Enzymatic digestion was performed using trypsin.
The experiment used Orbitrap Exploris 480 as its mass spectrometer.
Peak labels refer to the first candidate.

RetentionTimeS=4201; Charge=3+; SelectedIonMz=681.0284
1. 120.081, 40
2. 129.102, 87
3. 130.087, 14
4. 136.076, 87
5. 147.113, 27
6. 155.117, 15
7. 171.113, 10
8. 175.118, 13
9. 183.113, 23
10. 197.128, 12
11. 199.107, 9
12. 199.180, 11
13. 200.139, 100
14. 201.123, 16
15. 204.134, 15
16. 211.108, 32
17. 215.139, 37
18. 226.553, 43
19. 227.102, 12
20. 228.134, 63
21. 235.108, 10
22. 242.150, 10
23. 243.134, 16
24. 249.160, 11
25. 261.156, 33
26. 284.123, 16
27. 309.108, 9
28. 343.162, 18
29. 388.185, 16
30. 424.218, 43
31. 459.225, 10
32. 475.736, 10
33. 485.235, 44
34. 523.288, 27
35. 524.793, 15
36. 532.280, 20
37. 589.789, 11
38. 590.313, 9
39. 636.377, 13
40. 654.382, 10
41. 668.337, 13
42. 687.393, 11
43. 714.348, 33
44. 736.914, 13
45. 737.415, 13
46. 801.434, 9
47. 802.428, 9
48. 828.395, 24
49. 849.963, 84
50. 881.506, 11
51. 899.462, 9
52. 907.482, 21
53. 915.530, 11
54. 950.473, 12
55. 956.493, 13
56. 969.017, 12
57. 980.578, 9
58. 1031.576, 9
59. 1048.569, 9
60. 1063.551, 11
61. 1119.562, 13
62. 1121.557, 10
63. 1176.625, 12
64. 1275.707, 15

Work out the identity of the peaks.
200.139	a2
129.102	y1-H2O
136.076	immonium Y
849.963	y16++
228.134	b2
424.218	y4
261.156	y3
211.108	b2-NH3
523.288	y5
147.113	y1
907.482	y17++
343.162	b3
284.123	int DPA
204.134	y2
130.087	y1-NH3
636.377	y6
737.415	y14++ isotope
736.914	y14++
668.337	b6
227.102	int PE
687.393	y13++
589.789	b11++
171.113	int VA
199.107	int PE-CO
1031.576	y10
801.434	y15++

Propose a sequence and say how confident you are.
NLDPEVARDPANLIVYGGK [firm, 99%]

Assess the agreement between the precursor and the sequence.
From the calculated m/z, 681.0286, an error of -0.3 ppm follows.

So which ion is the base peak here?
m/z 200.139: a2, the first 2 residues (NL), charge 1+, minus CO.

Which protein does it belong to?
Urocanate hydratase (hutU, H9UEG2), residues 30 to 48.

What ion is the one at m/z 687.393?
m/z 687.393: y13++, the last 13 residues (ARDPANLIVYGGK), charge 2+.